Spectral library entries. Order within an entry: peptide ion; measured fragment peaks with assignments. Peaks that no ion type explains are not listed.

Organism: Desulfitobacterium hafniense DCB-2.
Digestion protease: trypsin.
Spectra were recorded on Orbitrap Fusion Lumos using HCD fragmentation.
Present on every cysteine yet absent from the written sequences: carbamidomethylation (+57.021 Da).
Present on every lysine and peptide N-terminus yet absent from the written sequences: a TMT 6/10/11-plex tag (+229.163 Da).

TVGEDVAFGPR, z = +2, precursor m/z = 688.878
	120.082 -> 0.10 "Imm-F"
	158.094 -> 0.05 "y1-NH3"
	175.120 -> 0.07 "y1"
	230.172 -> 1.00 "whole tag"
	255.147 -> 0.26 "y2-NH3"
	272.174 -> 0.07 "y2"
	302.101 -> 0.06 "internal GED"
	303.226 -> 0.14 "a1"
	312.169 -> 0.31 "y3-NH3"
	329.196 -> 0.09 "y3"
	331.221 -> 0.25 "b1"
	401.170 -> 0.08 "internal VGED"
	402.295 -> 0.05 "a2"
	430.290 -> 0.11 "b2"
	459.239 -> 0.14 "y4-NH3"
	476.266 -> 0.07 "y4"
	487.312 -> 0.06 "b3"
	547.303 -> 0.08 "y5"
	588.361 -> 0.05 "a4"
	616.356 -> 0.10 "b4"
	646.373 -> 0.64 "y6"
	679.876 -> 0.06 "p-H2O²⁺"
	731.384 -> 0.86 "b5"
	744.373 -> 0.03 "y7-NH3"
	761.401 -> 0.12 "y7"
	802.458 -> 0.07 "a6"
	830.453 -> 0.30 "b6"
	873.495 -> 0.05 "a7"
	901.491 -> 0.34 "b7"
	947.466 -> 0.24 "y9"
	1020.565 -> 0.04 "a8"
	1046.535 -> 0.22 "y10"
	1048.560 -> 0.09 "b8"
	1105.581 -> 0.07 "b9"
Conf.: 99%

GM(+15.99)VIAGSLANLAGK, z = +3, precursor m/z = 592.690
	157.135 -> 0.03 "internal IA-CO"
	185.130 -> 0.04 "internal IA"
	186.089 -> 0.07 "internal AN"
	198.089 -> 0.09 "internal AGS-H2O"
	200.141 -> 0.08 "internal NL-CO"
	216.100 -> 0.02 "internal AGS"
	228.137 -> 0.04 "internal NL"
	230.173 -> 0.17 "whole tag"
	299.174 -> 0.07 "internal LAN"
	370.233 -> 0.02 "b2-CH4SO"
	376.280 -> 0.14 "y1"
	415.291 -> 0.03 "y2-H2O"
	433.302 -> 0.92 "y2"
	434.232 -> 0.10 "b2"
	469.303 -> 0.07 "b3-CH4SO"
	504.340 -> 1.00 "y3"
	505.307 -> 0.06 "a3"
	533.302 -> 0.32 "b3"
	582.388 -> 0.09 "b4-CH4SO"
	617.425 -> 0.14 "y4"
	618.391 -> 0.03 "a4"
	646.387 -> 0.29 "b4"
	653.426 -> 0.07 "b5-CH4SO"
	710.448 -> 0.06 "b6-CH4SO"
	714.443 -> 0.04 "y5-NH3"
	717.425 -> 0.12 "b5"
	731.469 -> 0.13 "y5"
	774.447 -> 0.12 "b6"
	785.481 -> 0.05 "y6-NH3"
	797.481 -> 0.09 "b7-CH4SO"
	802.507 -> 0.05 "y6"
	833.484 -> 0.03 "a7"
	843.468 -> 0.28 "b7-H2O"
	861.479 -> 0.26 "b7"
	974.564 -> 0.04 "b8"
	981.603 -> 0.02 "b9-CH4SO"
	1045.602 -> 0.04 "b9"
	1095.647 -> 0.03 "b10-CH4SO"
	1159.646 -> 0.03 "b10"
	1160.649 -> 0.03 "b10 13C"
Conf.: 99%

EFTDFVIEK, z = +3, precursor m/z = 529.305
	120.082 -> 0.25 "Imm-F"
	215.141 -> 0.02 "internal IE-CO"
	230.172 -> 0.12 "whole tag"
	243.136 -> 0.01 "internal IE"
	244.160 -> 0.01 "y2-H2O²⁺"
	331.221 -> 0.02 "a1"
	359.216 -> 0.09 "b1"
	376.279 -> 0.30 "y1"
	478.291 -> 0.02 "a2"
	487.313 -> 0.06 "y2-H2O"
	505.323 -> 0.51 "y2"
	506.286 -> 0.06 "b2"
	589.324 -> 0.02 "b3-H2O"
	607.335 -> 0.05 "b3"
	618.408 -> 0.37 "y3"
	704.352 -> 0.02 "b4-H2O"
	717.478 -> 0.03 "y4"
	722.362 -> 1.00 "b4"
	841.437 -> 0.11 "a5"
	869.432 -> 0.36 "b5"
	940.506 -> 0.03 "a6"
	968.501 -> 0.08 "b6"
Conf.: 99%

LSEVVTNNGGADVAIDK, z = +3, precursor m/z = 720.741
	172.073 -> 0.05 "internal NG"
	186.089 -> 0.03 "internal GGA"
	187.109 -> 0.07 "internal DV-CO"
	215.104 -> 0.04 "internal DV"
	216.100 -> 0.06 "internal TN"
	229.095 -> 0.08 "internal NN"
	230.172 -> 0.33 "whole tag"
	244.095 -> 0.04 "internal GAD"
	286.142 -> 0.04 "internal ADV"
	301.117 -> 0.06 "internal GGAD"
	315.262 -> 0.04 "a1"
	343.258 -> 0.12 "b1"
	376.280 -> 0.59 "y1"
	430.291 -> 0.09 "b2"
	491.308 -> 0.57 "y2"
	531.339 -> 0.10 "a3"
	541.324 -> 0.03 "b3-H2O"
	559.335 -> 0.68 "b3"
	604.393 -> 0.48 "y3"
	630.409 -> 0.16 "a4"
	640.394 -> 0.03 "b4-H2O"
	657.418 -> 0.03 "y4-H2O"
	658.404 -> 1.00 "b4"
	675.430 -> 0.68 "y4"
	729.478 -> 0.07 "a5"
	739.463 -> 0.04 "b5-H2O"
	757.473 -> 0.81 "b5"
	774.500 -> 0.14 "y5"
	840.511 -> 0.12 "b6-H2O"
	858.522 -> 0.26 "b6"
	889.528 -> 0.14 "y6"
	954.555 -> 0.05 "b7-H2O"
	960.566 -> 0.03 "y7"
	972.566 -> 0.13 "b7"
	1017.587 -> 0.03 "y8"
	1074.609 -> 0.03 "y9"
	1086.609 -> 0.05 "b8"
	1369.693 -> 0.03 "b12-NH3"
	1386.718 -> 0.05 "b12"
Conf.: 99%

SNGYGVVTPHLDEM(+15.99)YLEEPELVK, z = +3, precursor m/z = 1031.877
	110.072 -> 0.20 "Imm-H"
	136.077 -> 0.17 "Imm-Y"
	183.114 -> 0.06 "internal VT-H2O"
	201.125 -> 0.07 "internal VT"
	207.126 -> 0.37 "internal PH-CO"
	227.104 -> 0.18 "internal EP"
	230.172 -> 0.57 "whole tag"
	235.121 -> 0.46 "internal PH"
	251.152 -> 0.08 "internal HL"
	317.205 -> 0.07 "b1"
	340.190 -> 0.13 "internal PEL"
	366.180 -> 0.08 "internal HLD"
	376.279 -> 0.65 "y1"
	431.249 -> 0.11 "b2"
	463.234 -> 0.19 "internal PHLD"
	475.348 -> 0.29 "y2"
	488.271 -> 0.13 "b3"
	588.433 -> 0.22 "y3"
	592.277 -> 0.06 "internal PHLDE"
	621.332 -> 0.25 "b10²⁺"
	623.339 -> 0.10 "a4"
	651.335 -> 0.19 "b4"
	677.875 -> 0.08 "b11²⁺"
	708.357 -> 0.79 "b5"
	717.477 -> 0.06 "y4"
	735.388 -> 0.18 "b12²⁺"
	779.431 -> 0.37 "a6"
	799.911 -> 0.14 "b13²⁺"
	800.411 -> 0.16 "b13²⁺ 13C"
	807.426 -> 1.00 "b6"
	814.530 -> 0.80 "y5"
	873.430 -> 0.07 "b14²⁺"
	878.500 -> 0.08 "a7"
	906.495 -> 0.69 "b7"
	925.563 -> 0.09 "y6-H2O"
	943.572 -> 0.15 "y6"
	979.548 -> 0.07 "a8"
	989.532 -> 0.19 "b8-H2O"
	1007.543 -> 0.95 "b8"
	1054.607 -> 0.06 "y7-H2O"
	1072.616 -> 0.15 "y7"
	1185.701 -> 0.10 "y8"
Conf.: 99%